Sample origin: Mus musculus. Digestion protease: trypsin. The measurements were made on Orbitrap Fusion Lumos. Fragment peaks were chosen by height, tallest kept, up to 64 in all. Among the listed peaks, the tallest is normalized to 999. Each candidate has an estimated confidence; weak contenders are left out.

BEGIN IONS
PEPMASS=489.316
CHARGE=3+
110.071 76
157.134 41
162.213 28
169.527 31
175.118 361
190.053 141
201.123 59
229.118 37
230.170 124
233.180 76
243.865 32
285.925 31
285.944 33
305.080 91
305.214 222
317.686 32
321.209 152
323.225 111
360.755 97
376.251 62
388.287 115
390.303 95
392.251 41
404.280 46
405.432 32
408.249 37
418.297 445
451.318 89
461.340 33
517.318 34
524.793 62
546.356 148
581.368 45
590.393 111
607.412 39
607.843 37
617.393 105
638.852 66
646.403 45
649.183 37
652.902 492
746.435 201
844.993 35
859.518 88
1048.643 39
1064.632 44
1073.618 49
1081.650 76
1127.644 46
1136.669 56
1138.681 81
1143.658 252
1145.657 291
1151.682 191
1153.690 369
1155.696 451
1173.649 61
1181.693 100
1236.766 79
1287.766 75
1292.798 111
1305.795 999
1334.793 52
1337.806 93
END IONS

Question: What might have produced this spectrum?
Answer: (+304.21)-LQAEIK(+304.21)R
Conf.: 95%

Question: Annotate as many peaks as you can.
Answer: 175.118 -> y1 | 360.755 -> y3^2+ | 1048.643 -> y6 | 418.297 -> b1 | 546.356 -> b2 | 617.393 -> b3 | 746.435 -> b4 | 859.518 -> b5 | 590.393 -> y2-NH3 | 390.303 -> a1 | 305.214 -> intact tag

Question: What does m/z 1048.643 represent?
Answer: The peak at m/z 1048.643 is y6: the last 6 residues (QAEIKR), charge 1+.

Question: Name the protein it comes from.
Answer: Desmoplakin (Dsp, E9Q557), residues 1914 to 1920.